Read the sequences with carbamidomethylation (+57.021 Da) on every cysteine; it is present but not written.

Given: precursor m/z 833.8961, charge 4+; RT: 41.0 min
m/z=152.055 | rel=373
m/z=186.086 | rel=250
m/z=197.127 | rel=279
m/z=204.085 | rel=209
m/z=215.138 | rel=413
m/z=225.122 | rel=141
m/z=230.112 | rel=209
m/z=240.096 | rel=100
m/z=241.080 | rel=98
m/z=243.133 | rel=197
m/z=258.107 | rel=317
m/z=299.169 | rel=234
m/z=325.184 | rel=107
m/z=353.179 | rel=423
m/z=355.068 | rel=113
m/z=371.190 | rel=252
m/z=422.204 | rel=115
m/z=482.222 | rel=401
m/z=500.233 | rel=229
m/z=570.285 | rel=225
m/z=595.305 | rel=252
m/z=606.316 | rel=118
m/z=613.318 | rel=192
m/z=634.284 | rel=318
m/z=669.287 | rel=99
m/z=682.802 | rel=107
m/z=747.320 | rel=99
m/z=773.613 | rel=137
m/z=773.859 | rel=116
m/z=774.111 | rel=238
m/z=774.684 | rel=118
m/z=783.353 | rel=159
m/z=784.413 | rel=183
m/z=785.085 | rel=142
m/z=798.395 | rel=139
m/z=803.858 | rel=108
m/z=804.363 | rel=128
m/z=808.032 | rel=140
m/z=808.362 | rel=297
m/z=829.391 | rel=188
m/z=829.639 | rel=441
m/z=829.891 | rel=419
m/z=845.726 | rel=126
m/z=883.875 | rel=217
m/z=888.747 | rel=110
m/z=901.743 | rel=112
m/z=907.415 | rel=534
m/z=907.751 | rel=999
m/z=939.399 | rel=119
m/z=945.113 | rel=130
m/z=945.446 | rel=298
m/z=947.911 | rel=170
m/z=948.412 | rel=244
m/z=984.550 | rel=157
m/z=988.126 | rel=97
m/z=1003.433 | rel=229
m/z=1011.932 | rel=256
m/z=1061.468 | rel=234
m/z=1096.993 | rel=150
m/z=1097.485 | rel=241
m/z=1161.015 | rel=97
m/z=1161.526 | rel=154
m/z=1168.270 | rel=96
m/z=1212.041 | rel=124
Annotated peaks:
m/z 422.204: y3 +M[Oxidation]QK
m/z 634.284: y5 +PD
m/z 682.802: y12²⁺
m/z 747.320: y13²⁺ +E
m/z 803.858: y14²⁺ +I
m/z 883.875: y15²⁺ +C
m/z 947.911: y16²⁺ +Q
m/z 1011.932: y17²⁺ +Q
m/z 1061.468: y18²⁺ +V
m/z 1096.993: y19²⁺ +A
m/z 1161.015: y20²⁺ +Q
m/z 808.032: y21³⁺ +T
m/z 845.726: y22³⁺ +L
m/z 907.415: y24³⁺ +GQ
m/z 945.113: y25³⁺ +L
m/z 988.126: y26³⁺ +E
m/z 243.133: b2 +EI
m/z 371.190: b3 +Q
m/z 500.233: b4 +E
m/z 613.318: b5 +L
m/z 798.395: b7 +GQ
m/z 570.285: y5-CH4SO
m/z 939.399: y16-NH3²⁺
m/z 1003.433: y17-NH3²⁺
m/z 225.122: b2-H2O
m/z 353.179: b3-H2O
m/z 482.222: b4-H2O
m/z 595.305: b5-H2O
m/z 215.138: a2
m/z 829.391: precursor-H2O⁴⁺
m/z 829.639: precursor-NH3⁴⁺
m/z 186.086: GQ internal
m/z 230.112: TQ internal
m/z 240.096: QE-H2O internal
m/z 258.107: QE internal
m/z 299.169: LGQ internal
m/z 804.363: y14²⁺ isotope
m/z 808.362: y21³⁺ isotope
m/z 829.891: precursor-NH3⁴⁺ isotope
m/z 907.751: y24³⁺ isotope
m/z 945.446: y25³⁺ isotope
m/z 948.412: y16²⁺ isotope
m/z 1097.485: y19²⁺ isotope
m/z 1161.526: y20²⁺ isotope
Candidates, best first:
  EIQELGQLTQAVQQCIEAAGHEHQPDM[Oxidation]QK (99%)
PTMs: oxidation on M27 | Error: -0.3 ppm

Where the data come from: The digesting enzyme was trypsin. Fragmentation | HCD.